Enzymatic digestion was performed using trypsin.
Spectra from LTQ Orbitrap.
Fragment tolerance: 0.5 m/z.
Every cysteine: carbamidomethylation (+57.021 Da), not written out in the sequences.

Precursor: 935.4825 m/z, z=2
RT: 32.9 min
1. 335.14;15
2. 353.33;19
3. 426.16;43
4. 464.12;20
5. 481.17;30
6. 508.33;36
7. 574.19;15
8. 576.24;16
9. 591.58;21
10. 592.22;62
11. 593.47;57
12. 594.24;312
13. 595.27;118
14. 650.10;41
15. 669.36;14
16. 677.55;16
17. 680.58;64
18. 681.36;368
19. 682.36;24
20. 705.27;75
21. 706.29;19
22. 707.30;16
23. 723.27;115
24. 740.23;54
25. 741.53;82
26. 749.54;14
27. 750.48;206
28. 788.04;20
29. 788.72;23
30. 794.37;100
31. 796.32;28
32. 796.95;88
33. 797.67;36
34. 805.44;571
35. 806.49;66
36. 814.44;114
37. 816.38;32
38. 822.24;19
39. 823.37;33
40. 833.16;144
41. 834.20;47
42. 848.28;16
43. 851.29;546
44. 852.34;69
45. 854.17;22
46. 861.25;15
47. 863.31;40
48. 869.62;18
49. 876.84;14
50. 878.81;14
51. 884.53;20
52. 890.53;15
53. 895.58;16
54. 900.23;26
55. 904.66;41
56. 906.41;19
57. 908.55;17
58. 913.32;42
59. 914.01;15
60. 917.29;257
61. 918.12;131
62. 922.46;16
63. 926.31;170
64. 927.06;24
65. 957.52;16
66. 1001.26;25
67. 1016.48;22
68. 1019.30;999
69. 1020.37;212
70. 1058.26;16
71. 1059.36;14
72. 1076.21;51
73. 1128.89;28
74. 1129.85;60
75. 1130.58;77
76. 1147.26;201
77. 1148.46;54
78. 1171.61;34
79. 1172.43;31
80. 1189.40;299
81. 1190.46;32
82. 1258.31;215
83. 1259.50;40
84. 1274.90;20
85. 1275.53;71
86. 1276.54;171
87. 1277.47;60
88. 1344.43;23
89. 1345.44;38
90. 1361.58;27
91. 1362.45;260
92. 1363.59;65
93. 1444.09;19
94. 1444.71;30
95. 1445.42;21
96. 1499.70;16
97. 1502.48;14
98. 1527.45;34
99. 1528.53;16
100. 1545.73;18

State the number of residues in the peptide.
A total of 17 residues.

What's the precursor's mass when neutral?
1868.950 Da = 2 × (m/z − 1.00728).

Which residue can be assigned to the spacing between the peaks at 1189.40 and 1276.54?
The step is 87.14; serine (S) has residue mass 87.03 and matches it.

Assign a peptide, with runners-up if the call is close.
#1 LEQHSQQPQLSPATSGR(+6.02)	firm

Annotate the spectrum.
- 426.16: y4
- 594.24: y6
- 681.36: y7
- 794.37: y8
- 1019.30: y10
- 1147.26: y11
- 1275.53: y12
- 1362.45: y13
- 750.48: y14++
- 814.44: y15++
- 508.33: b4
- 723.27: b6
- 851.29: b7
- 1189.40: b10
- 1276.54: b11
- 1444.71: b13
- 1130.58: y11-NH3
- 741.53: y14-H2O++
- 805.44: y15-H2O++
- 705.27: b6-H2O
- 833.16: b7-H2O
- 1171.61: b10-H2O
- 823.37: a7
- 926.31: p-H2O++
- 682.36: y7 iso1
- 852.34: b7 iso1
- 1020.37: y10 iso1
- 1148.46: y11 iso1
- 1190.46: b10 iso1
- 1277.47: b11 iso1
- 1363.59: y13 iso1

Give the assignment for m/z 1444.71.
Assignment for m/z 1444.71: b13, i.e. the first 13 residues (LEQHSQQPQLSPA), charge 1+.